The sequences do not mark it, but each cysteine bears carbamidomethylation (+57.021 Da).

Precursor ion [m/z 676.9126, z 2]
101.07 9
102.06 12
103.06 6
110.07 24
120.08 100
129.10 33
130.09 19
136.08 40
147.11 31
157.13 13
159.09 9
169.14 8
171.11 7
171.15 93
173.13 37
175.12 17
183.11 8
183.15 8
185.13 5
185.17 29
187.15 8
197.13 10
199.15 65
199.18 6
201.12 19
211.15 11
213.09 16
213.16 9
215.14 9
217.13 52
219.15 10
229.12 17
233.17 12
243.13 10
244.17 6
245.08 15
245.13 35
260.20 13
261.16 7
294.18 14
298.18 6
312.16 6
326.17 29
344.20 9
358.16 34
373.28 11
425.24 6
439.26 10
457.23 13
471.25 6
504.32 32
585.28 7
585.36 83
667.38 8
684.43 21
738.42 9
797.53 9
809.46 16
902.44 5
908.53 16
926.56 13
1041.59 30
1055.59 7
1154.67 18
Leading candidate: VVIDEIVPDLLK
Confidence in the match: 90%
Chemical formula: C63H109N13O19; Monoisotopic mass: 1351.7963 Da; Precursor error: +10.6 ppm; Bond coverage: 8 of 11; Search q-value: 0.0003; Protein match: Gcn1p (GCN1, A0A1D8PIR2); Protein positions: 1816-1827; Species: Candida albicans; Measured neutral mass: 1351.811 Da; Residues the ladder does not order: E5-I6, P8-D9
Assignments:
102.06  immonium E
129.10  y1-H2O
130.09  y1-NH3
147.11  y1
171.15  a2
199.15  b2
260.20  y2
312.16  internal-VPD
326.17  internal-PDL
358.16  internal-IDE
373.28  y3
425.24  internal-IVPD
439.26  internal-EIVP
457.23  internal-VIDE
471.25  internal-IDEI
585.36  y5
684.43  y6
926.56  y8
1041.59  y9
1154.67  y10

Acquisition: Derived from Candida albicans. Conditions of this sample: material: isolated mitochondria; extract: FASP trypsin digest. Enzymatic digestion was performed using trypsin. Mass spectrometer: LTQ Orbitrap Elite. Fragmentation method: HCD.